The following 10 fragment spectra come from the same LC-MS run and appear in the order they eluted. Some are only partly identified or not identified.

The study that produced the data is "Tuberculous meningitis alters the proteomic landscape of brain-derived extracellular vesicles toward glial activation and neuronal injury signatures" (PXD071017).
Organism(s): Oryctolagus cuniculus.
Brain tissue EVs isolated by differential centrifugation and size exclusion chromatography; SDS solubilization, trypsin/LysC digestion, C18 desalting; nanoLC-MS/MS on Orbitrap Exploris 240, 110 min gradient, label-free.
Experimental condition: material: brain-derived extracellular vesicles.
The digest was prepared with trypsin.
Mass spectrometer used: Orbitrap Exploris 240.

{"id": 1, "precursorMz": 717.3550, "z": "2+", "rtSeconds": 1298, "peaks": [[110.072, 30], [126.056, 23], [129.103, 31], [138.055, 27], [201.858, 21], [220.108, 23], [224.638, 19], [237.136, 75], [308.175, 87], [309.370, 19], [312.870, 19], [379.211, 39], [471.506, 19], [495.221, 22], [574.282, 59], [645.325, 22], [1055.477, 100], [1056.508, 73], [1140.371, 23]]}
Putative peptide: VHAAPPSEAPGGESK
Certainty: 90%
Other possibilities: n/a
Stretches of unproven order: V1-H2, P5-E8, P10-K15
Fragment ions:
- 110.072: imm H
- 129.103: y1-H2O
- 237.136: b2
- 308.175: b3
- 379.211: b4
- 574.282: y6
- 645.325: y7

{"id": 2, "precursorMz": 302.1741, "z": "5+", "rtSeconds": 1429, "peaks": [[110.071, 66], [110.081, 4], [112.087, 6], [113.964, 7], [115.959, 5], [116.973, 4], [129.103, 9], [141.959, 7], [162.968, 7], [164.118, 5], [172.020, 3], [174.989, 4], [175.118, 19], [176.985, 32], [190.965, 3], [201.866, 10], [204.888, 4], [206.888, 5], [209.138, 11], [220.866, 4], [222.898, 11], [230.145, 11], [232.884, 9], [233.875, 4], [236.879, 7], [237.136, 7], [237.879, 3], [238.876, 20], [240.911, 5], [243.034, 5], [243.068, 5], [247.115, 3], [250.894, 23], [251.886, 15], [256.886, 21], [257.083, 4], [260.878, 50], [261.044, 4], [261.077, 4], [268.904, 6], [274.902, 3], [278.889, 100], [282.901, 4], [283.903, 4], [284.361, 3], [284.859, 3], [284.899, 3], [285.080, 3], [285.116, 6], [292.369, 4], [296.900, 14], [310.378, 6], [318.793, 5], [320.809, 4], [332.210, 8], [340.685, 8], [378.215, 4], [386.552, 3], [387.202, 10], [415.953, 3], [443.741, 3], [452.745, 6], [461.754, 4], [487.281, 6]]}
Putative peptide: HVLHVQLHRPDR
Certainty: 99%
Other possibilities: n/a
Stretches of unproven order: H1-V2, V5-L7, H8-R9, P10-D11
Fragment ions:
- 110.071: imm H
- 112.087: imm R-NH3
- 175.118: y1
- 237.136: b2
- 332.210: b3-H2O
- 340.685: y5²⁺
- 386.552: y9³⁺
- 387.202: y3
- 452.745: y7-NH3²⁺
- 487.281: b4

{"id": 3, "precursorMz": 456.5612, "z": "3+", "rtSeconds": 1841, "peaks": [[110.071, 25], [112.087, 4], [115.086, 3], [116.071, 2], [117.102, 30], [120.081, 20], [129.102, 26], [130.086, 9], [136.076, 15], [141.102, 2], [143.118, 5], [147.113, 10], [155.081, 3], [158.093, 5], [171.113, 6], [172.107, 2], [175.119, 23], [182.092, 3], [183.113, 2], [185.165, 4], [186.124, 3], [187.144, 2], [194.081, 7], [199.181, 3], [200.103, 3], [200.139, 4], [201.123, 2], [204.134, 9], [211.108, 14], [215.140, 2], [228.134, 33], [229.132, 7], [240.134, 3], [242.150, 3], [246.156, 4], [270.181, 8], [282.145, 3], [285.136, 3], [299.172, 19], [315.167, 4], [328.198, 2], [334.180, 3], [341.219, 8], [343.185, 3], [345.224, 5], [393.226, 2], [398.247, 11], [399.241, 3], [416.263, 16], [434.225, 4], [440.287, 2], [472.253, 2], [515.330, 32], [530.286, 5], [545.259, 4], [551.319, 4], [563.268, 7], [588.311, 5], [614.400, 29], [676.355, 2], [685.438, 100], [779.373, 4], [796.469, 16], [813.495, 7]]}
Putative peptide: EKGEFTIETEGK
Certainty: 90%
Other possibilities: n/a
Stretches of unproven order: E1-G3, E4-T6, T9-E10
Fragment ions:
- 120.081: imm F
- 129.102: y1-H2O
- 130.086: y1-NH3
- 147.113: y1
- 186.124: y2-H2O
- 204.134: y2
- 240.134: b2-H2O
- 315.167: b3
- 434.225: y4
- 545.259: y5-H2O
- 563.268: y5
- 676.355: y6
Looks chimeric with: VQAVVAVAR/2 at m/z 456.78, with y1 175.119, b2 228.134, y2 246.156, b3 299.172, y3 345.224, y4 416.263, y5 515.330, y6 614.400, y7 685.438, y8 813.495

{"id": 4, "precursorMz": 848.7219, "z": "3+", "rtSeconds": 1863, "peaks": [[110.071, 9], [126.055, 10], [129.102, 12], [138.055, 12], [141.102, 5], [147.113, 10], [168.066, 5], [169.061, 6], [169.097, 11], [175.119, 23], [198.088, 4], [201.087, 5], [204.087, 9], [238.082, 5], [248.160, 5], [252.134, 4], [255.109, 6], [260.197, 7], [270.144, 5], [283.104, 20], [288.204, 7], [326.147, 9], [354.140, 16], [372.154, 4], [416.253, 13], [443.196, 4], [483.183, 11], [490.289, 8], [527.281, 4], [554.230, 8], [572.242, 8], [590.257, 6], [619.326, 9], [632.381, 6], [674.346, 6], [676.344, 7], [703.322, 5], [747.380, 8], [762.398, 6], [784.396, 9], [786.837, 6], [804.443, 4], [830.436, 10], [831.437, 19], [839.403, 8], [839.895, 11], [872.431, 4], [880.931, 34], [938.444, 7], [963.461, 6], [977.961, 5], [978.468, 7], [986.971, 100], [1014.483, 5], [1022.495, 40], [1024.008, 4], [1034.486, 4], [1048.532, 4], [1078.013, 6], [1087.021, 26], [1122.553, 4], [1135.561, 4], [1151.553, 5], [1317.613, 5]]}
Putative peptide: EGGGAEAPDSSLRGPEASEAGGSQATR
Certainty: 90%
Other possibilities: n/a
Stretches of unproven order: E1-G4, S10-R13, G14-E16, S18-E19, G22-T26
Fragment ions:
- 141.102: int(AP-CO)
- 169.061: b2-H2O
- 169.097: int(AP)
- 175.119: y1
- 201.087: int(AE)
- 283.104: b4-H2O
- 354.140: b5-H2O
- 372.154: b5
- 483.183: b6-H2O
- 554.230: b7-H2O
- 572.242: b7
- 619.326: y6
- 676.344: y7
- 747.380: y8
- 872.431: y18-NH3²⁺
- 880.931: y18²⁺
- 938.444: y19²⁺
- 963.461: y10
- 977.961: y20-H2O²⁺
- 978.468: y20-NH3²⁺
- 986.971: y20²⁺
- 1022.495: y21²⁺
- 1034.486: y11
- 1078.013: y22-H2O²⁺
- 1087.021: y22²⁺
- 1122.553: y23²⁺
- 1317.613: y14

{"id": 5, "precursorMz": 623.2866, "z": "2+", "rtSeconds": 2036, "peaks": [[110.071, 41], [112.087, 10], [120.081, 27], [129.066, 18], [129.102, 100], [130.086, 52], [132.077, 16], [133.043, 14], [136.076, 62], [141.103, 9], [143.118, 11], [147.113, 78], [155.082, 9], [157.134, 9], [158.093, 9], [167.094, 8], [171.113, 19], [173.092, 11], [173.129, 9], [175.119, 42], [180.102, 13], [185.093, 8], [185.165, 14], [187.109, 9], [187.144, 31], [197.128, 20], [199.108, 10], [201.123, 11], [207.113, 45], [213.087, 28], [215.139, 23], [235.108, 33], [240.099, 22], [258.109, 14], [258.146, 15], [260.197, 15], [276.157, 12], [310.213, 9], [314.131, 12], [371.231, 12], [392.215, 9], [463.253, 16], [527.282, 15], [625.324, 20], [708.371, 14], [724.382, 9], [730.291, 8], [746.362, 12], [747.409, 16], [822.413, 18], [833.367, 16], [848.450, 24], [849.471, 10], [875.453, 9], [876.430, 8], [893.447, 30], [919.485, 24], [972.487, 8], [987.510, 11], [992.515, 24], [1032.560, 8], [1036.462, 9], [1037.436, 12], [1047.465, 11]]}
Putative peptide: TPDVSGYSYEK
Certainty: 99%
Other possibilities: n/a
Stretches of unproven order: T1-P2, S5-Y9
Fragment ions:
- 129.102: y1-H2O
- 130.086: y1-NH3
- 136.076: imm Y
- 147.113: y1
- 171.113: a2
- 199.108: b2
- 258.146: y2-H2O
- 276.157: y2
- 314.131: b3
- 833.367: y7
- 1047.465: y9

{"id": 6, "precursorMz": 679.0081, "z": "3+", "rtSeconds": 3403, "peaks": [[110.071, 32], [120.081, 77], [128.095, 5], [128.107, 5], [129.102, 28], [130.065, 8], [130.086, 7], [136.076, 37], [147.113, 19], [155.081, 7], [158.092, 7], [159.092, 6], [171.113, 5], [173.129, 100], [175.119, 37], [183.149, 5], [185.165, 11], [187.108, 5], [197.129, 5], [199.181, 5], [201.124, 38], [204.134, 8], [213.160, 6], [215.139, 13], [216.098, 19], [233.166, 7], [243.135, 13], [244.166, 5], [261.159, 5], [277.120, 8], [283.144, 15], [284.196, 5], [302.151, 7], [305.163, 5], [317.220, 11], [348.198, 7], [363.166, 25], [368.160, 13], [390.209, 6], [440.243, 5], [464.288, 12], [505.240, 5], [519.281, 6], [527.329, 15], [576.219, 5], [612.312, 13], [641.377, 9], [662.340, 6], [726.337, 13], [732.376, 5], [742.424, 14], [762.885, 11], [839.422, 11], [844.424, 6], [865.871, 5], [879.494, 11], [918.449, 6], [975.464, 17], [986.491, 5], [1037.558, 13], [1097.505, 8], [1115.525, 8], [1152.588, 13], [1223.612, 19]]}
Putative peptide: SIFYGMIADGTHTNPAALR
Certainty: 99%
Other possibilities: n/a
Stretches of unproven order: S1-I2, G5-I7, G10-T11, P15-L18
Fragment ions:
- 110.071: imm H
- 120.081: imm F
- 136.076: imm Y
- 158.092: y1-NH3
- 173.129: a2
- 175.119: y1
- 201.124: b2
- 216.098: int(TN)
- 233.166: int(IF-CO)
- 261.159: int(IF)
- 348.198: b3
- 368.160: int(FYG)
- 440.243: y8²⁺
- 519.281: y10²⁺
- 527.329: y5
- 612.312: y12²⁺
- 641.377: y6
- 742.424: y7
- 762.885: y15²⁺
- 844.424: y16²⁺
- 879.494: y8
- 1037.558: y10
- 1152.588: y11
- 1223.612: y12
Looks chimeric with: IEEFLSSFEEK/2 at m/z 679.33, with y1 147.113, b2 243.135, y6 726.337, y7 839.422, y8 986.491, y9 1115.525

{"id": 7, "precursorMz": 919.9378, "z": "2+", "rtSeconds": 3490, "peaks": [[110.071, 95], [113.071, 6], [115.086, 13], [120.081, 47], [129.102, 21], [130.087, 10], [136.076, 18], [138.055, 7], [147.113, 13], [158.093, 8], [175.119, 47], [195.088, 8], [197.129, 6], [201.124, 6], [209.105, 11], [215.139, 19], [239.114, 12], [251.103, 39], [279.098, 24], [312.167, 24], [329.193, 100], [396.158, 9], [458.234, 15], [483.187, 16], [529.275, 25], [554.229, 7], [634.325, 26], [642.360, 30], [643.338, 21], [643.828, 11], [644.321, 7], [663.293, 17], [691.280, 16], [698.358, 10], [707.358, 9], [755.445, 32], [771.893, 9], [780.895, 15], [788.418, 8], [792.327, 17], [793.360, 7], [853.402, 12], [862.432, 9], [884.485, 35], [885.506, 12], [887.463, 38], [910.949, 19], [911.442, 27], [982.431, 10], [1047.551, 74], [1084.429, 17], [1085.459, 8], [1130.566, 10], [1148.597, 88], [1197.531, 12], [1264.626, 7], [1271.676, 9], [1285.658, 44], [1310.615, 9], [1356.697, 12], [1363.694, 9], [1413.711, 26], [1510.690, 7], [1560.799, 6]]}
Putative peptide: DYFGAHTYELLAEPGR
Certainty: 99%
Other possibilities: n/a
Stretches of unproven order: P14-G15
Fragment ions:
- 110.071: imm H
- 120.081: imm F
- 136.076: imm Y
- 158.093: y1-NH3
- 175.119: y1
- 209.105: int(AH)
- 239.114: int(HT)
- 251.103: a2
- 279.098: b2
- 312.167: y3-NH3
- 329.193: y3
- 458.234: y4
- 483.187: b4
- 529.275: y5
- 554.229: b5
- 634.325: y11-H2O²⁺
- 642.360: y6
- 643.338: y11²⁺
- 663.293: a6
- 691.280: b6
- 698.358: y13-H2O²⁺
- 707.358: y13²⁺
- 755.445: y7
- 771.893: y14-H2O²⁺
- 780.895: y14²⁺
- 792.327: b7
- 862.432: y15²⁺
- 884.485: y8
- 910.949: parent-H2O²⁺
- 911.442: parent-NH3²⁺
- 1047.551: y9
- 1084.429: b9
- 1130.566: y10-H2O
- 1148.597: y10
- 1197.531: b10
- 1285.658: y11
- 1310.615: b11
- 1356.697: y12
- 1413.711: y13
- 1510.690: b13
- 1560.799: y14

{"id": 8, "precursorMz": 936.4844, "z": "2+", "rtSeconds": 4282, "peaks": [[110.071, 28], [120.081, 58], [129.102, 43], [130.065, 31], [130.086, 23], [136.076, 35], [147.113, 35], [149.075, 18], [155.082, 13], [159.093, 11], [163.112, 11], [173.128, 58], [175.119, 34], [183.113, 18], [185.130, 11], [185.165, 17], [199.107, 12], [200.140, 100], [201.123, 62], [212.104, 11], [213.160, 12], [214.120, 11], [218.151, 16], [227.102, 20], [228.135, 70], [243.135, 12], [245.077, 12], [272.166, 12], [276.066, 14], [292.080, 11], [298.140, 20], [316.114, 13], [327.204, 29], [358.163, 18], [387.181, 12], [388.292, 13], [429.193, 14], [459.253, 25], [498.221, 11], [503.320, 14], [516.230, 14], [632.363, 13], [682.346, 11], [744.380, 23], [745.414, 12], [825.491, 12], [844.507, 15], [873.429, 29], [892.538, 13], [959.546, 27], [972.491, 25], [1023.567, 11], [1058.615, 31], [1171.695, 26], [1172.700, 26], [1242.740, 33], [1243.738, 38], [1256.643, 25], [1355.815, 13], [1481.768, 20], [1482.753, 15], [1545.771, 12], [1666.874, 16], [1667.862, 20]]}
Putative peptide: NLVTEEVM[+15.9949]HMLLDLAK
Certainty: 50%
Other possibilities: NLVTEEVMHM[+15.9949]LLDLAK (prob. 35%)
The doubt is over which residue is modified.
Fragment ions (best match):
- 110.071: imm H
- 129.102: y1-H2O
- 130.086: y1-NH3
- 147.113: y1
- 200.140: a2
- 201.123: y2-NH3
- 218.151: y2
- 228.135: b2
- 327.204: b3
- 358.163: int(EEV)
- 1023.567: y9-CH4SO
- 1481.768: y13-CH4SO
- 1545.771: y13
Looks chimeric with: SLADELALVDVLEDKLK/2 at m/z 936.02, with y3 388.292, y4 503.320, b5 516.230, y5 632.363, y8 959.546, y9 1058.615, y10 1171.695, y11 1242.740, y12 1355.815

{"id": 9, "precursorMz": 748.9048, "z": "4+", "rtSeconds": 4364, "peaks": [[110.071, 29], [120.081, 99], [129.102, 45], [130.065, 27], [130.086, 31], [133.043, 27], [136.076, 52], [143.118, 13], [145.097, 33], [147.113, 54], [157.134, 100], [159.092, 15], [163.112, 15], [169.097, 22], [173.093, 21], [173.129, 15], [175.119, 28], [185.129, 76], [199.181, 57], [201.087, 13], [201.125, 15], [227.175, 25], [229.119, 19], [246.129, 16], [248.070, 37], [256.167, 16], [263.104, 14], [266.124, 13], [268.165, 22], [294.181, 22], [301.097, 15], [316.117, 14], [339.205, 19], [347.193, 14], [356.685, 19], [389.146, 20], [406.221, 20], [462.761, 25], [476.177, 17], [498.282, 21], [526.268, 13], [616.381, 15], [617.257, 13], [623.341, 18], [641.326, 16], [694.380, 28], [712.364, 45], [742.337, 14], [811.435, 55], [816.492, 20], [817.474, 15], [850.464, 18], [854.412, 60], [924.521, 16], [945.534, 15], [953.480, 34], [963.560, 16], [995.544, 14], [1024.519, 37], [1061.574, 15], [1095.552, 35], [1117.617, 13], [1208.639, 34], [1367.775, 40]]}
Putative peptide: IASC[+57.0215]LDVLDLFLHQPHAVLGSFVLAEK
Certainty: 90%
Other possibilities: n/a
Stretches of unproven order: I1-A2, S3-V7, L8-Q14, P15-V18, G20-L24, A25-E26
Fragment ions:
- 110.071: imm H
- 120.081: imm F
- 129.102: y1-H2O
- 130.086: y1-NH3
- 133.043: imm C(cam)
- 147.113: y1
- 157.134: a2
- 185.129: b2
- 347.193: y3
- 389.146: int(C[+57.0215]LD)
- 850.464: y8
- 945.534: y9-H2O
- 963.560: y9
- 1117.617: y20²⁺
- 1208.639: b22-H2O²⁺
- 1367.775: y13
Looks chimeric with: IIPAVASTNAVIAAVC[+57.0215]ATEVFK/3 at m/z 749.08, with b2 227.175, y2 294.181, y5 623.341, y6 694.380, y7 854.412, y8 953.480, y9 1024.519, y10 1095.552

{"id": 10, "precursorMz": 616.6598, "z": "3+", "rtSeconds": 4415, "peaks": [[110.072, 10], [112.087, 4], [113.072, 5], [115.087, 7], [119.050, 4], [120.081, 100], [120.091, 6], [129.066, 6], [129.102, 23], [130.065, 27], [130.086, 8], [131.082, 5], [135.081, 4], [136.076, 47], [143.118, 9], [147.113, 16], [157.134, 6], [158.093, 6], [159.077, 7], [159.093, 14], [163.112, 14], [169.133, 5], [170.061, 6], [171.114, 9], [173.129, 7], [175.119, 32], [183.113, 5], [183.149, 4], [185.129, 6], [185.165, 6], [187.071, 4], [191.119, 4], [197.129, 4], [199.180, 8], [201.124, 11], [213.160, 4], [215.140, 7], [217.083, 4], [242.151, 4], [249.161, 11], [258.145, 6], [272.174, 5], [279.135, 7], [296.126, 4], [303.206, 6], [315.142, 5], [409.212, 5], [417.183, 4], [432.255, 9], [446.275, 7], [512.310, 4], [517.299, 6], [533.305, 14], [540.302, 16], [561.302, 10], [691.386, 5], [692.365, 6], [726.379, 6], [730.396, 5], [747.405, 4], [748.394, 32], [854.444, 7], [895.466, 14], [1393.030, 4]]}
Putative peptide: DPTLLWQVFGSATGVTR
Certainty: 99%
Other possibilities: n/a
Stretches of unproven order: D1-L5, G10-A12, G14-T16
Fragment ions:
- 112.087: imm R-NH3
- 120.081: imm F
- 131.082: int(SA-CO)
- 158.093: y1-NH3
- 159.077: int(SA)
- 159.093: imm W
- 173.129: int(VT-CO)
- 175.119: y1
- 183.113: int(VT-H2O)
- 197.129: int(TL-H2O)
- 201.124: int(VT)
- 215.140: int(TL)
- 258.145: int(TGV)
- 296.126: b3-H2O
- 409.212: b4-H2O
- 432.255: y4
- 512.310: a5
- 533.305: y5
- 540.302: b5
- 726.379: b6
- 748.394: y8
- 854.444: b7
- 895.466: y9